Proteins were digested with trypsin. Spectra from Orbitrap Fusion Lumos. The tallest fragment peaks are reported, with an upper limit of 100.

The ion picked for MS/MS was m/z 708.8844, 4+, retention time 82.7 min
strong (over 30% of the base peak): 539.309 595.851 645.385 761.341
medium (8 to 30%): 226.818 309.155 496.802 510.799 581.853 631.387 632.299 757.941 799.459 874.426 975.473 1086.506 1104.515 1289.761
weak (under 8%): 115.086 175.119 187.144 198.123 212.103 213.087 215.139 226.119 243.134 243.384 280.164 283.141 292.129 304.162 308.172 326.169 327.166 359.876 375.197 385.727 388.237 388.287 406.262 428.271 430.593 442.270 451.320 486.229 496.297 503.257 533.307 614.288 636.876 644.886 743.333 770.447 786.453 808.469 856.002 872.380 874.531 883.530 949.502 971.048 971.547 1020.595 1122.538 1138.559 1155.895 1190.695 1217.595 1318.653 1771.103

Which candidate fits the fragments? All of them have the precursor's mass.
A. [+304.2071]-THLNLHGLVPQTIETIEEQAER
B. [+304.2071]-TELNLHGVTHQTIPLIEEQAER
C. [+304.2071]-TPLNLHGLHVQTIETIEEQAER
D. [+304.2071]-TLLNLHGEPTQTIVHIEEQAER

Answer: A
b and y ions that find a matching peak: 27 for A, 8 for B, 15 for C and 8 for D.

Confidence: near certain, 99%
Ions assigned: {"y(1)": 175.119, "TI-28 internal": 187.144, "PQ-28 internal": 198.123, "TI internal": 215.139, "PQ internal": 226.119, "IE internal": 243.134, "y(2)": 304.162, "LHG internal": 308.172, "PQT-18 internal": 309.155, "PQT internal": 327.166, "b(7)^3": 359.876, "y(3)": 375.197, "b(4)^2": 385.727, "b(1)": 406.262, "b(9)^3": 430.593, "b(5)^2": 442.270, "y(4)-17": 486.229, "y(4)": 503.257, "b(6)^2": 510.799, "b(7)^2": 539.309, "b(8)^2": 595.851, "y(5)-18": 614.288, "y(5)": 632.299, "b(9)-17^2": 636.876, "b(9)^2": 645.385, "y(6)-18": 743.333, "b(11)^2": 757.941, "y(6)": 761.341, "b(4)": 770.447, "b(12)-18^2": 799.459, "b(12)^2": 808.469, "b(13)-18^2": 856.002, "y(7)": 874.426, "b(5)": 883.530, "b(15)-18^2": 971.048, "b(15)-17^2": 971.547, "y(8)": 975.473, "b(6)": 1020.595, "y(9)-18": 1086.506, "y(9)": 1104.515, "b(8)": 1190.695, "y(10)": 1217.595, "b(9)": 1289.761, "y(11)": 1318.653}